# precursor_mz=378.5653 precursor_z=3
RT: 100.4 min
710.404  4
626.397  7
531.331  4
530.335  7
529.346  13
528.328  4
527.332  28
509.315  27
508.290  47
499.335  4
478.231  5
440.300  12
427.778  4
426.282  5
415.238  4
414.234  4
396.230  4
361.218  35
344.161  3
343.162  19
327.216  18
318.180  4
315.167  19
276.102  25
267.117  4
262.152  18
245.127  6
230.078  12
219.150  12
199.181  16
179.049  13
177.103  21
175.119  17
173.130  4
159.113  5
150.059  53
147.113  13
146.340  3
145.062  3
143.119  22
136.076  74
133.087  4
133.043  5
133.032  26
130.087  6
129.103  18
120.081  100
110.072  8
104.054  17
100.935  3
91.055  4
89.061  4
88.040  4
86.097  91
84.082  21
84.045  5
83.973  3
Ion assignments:
y1	175.12
y2	262.15
y3	361.22
y4	508.29
b3	327.22
b4	440.30
b5	527.33
b6	626.40
y2-NH3	245.13
a5	499.34
imm L/I	86.10
imm F	120.08
Sequence: RAVISVFVSR
Confidence: 0.99
Molecular formula: C51H88N16O13; Calculated monoisotopic mass: 1132.6717 Da; Precursor mass error: +2.1 ppm; Cleavages seen: 7 of 9; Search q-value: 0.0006; Protein: Transaldolase (tal, P56108); Residues: 173-182; Order taken from the database: R1-V3

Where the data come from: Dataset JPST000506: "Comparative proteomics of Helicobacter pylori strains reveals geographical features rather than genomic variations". Sample conditions: organism: Helicobacter pylori. Cleavage enzyme: trypsin.